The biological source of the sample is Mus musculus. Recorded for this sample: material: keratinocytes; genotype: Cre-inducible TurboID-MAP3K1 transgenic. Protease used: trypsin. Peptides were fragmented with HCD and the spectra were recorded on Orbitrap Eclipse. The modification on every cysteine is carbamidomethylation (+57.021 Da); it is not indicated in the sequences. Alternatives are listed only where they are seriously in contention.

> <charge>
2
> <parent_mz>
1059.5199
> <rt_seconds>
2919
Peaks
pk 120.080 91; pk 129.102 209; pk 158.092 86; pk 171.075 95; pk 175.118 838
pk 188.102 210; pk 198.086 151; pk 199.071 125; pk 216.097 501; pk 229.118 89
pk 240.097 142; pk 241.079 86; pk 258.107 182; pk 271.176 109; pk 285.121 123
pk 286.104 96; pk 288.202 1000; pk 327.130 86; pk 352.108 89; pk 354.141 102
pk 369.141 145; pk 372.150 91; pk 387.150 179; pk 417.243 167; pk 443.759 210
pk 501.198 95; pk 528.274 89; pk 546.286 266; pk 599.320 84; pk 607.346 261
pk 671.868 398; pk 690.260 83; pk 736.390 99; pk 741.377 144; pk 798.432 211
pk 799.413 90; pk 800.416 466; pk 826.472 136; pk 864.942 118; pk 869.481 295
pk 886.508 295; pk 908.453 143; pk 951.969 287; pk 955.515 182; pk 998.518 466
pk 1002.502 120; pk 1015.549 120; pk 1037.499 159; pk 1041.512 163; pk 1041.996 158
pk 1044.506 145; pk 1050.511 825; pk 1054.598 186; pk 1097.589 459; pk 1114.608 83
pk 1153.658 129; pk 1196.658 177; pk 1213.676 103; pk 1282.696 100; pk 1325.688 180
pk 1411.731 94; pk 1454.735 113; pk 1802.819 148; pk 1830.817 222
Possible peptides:
1. NTSSEQEEVVEALREEIR - 99%
Calculated monoisotopic mass: 2117.0237 Da
Share of listed intensity explained: 76%
Protein: Mitogen-activated protein kinase kinase kinase 1 (Map3k1, P53349)
Position in protein: 1260-1277
Taxon: Mus musculus
Observed mass: 2117.025 Da
Order not fixed by the main ion series: A12-R14
Assignments: y1-NH3 (158.09), y1 (175.12), a2 (188.10), b2-H2O (198.09), b2-NH3 (199.07), b2 (216.10), internal EV (229.12), internal EQ-H2O (240.10), internal EQ (258.11), y2-NH3 (271.18), b3-H2O (285.12), b3-NH3 (286.10), y2 (288.20), internal EQE-H2O (369.14), b4-H2O (372.15), internal EQE (387.15), y3 (417.24), b5-H2O (501.20), y4-H2O (528.27), y4 (546.29), y10 2+ (607.35), y11 2+ (671.87), y12 2+ (736.39), y13 2+ (800.42), y14 2+ (864.94), y7-NH3 (869.48), y7 (886.51), y15 2+ (908.45), y16 2+ (951.97), y8-NH3 (998.52), y17 2+ (1002.50), y8 (1015.55), prec-H2O 2+ (1050.51), y9-NH3 (1097.59), y9 (1114.61), y10-NH3 (1196.66), y10 (1213.68), y11-NH3 (1325.69), y12-NH3 (1454.74), b16 (1830.82)